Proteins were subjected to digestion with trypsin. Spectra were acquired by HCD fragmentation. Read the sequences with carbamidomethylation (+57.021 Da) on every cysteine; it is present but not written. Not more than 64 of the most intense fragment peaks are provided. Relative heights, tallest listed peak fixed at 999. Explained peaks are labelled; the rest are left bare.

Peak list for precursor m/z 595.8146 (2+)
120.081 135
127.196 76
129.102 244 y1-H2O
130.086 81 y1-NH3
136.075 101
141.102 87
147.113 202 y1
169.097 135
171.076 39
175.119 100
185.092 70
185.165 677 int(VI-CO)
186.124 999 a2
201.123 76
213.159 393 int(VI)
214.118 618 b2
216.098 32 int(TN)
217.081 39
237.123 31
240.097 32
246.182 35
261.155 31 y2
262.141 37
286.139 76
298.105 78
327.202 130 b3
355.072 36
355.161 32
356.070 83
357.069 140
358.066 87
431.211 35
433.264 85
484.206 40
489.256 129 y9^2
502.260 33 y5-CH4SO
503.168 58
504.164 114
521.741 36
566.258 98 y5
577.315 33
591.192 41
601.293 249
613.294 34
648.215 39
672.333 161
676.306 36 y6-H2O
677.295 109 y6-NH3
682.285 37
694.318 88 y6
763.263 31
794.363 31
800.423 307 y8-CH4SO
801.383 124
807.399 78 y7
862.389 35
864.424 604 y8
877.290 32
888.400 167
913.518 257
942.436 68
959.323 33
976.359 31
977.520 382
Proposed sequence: NVIGIQM[+15.9949]GTNK
ID confidence: 0.75
Close rivals: NVIGLQM[+15.9949]GTNK (0.25)
Leucine and isoleucine cannot be told apart here.
Neutral mass: 1189.615 Da